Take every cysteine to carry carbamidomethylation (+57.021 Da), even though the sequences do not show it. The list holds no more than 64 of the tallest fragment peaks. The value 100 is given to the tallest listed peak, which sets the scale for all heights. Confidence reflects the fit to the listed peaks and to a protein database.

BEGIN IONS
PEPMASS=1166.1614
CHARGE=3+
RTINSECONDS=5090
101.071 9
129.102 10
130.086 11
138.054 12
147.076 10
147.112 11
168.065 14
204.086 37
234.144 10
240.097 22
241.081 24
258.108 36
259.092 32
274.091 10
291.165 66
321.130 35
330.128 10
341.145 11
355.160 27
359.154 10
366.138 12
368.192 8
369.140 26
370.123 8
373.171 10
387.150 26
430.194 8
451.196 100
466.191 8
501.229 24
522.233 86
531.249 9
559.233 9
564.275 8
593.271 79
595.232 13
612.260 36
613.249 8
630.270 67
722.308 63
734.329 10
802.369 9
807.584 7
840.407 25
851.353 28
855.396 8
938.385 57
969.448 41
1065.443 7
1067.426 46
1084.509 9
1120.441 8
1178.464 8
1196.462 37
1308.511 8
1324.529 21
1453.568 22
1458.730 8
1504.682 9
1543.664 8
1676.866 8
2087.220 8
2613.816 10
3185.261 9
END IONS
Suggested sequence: AATEQEPLEGTEQTLDAEEEQEESEEAACGSK at M+1
Match confidence: highly likely
Formula: C139H219N37O66S
Backbone bonds with an ion: 18 of 31
Fragment assignments:
* 101.07 = Imm-Q
* 129.10 = y(1)-H2O
* 130.09 = y(1)-NH3
* 147.11 = y(1)
* 234.14 = y(2)
* 240.10 = EQ-H2O internal
* 241.08 = EE-H2O internal
* 258.11 = EQ internal
* 259.09 = EE internal
* 291.17 = y(3)
* 330.13 = AEE internal
* 341.15 = TEQ-H2O internal
* 355.16 = b(4)-H2O
* 359.15 = TEQ internal
* 369.14 = EQE-H2O internal
* 373.17 = b(4)
* 387.15 = EQE internal
* 430.19 = ATEQ internal
* 451.20 = y(4)
* 501.23 = b(5)
* 522.23 = y(5)
* 593.27 = y(6)
* 612.26 = b(6)-H2O
* 613.25 = b(6)-NH3
* 630.27 = b(6)
* 722.31 = y(7)
* 840.41 = b(8)
* 851.35 = y(8)
* 938.39 = y(9)
* 969.45 = b(9)
* 1067.43 = y(10)
* 1178.46 = y(11)-H2O
* 1196.46 = y(11)
* 1324.53 = y(12)
* 1453.57 = y(13)

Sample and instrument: Sample origin: Homo sapiens. Sample conditions: method: strong cation exchange fractionation; extract: strong cation exchange peptide fraction; fraction: SCX fraction 2. Proteins were proteolysed with trypsin. Fragmentation | HCD.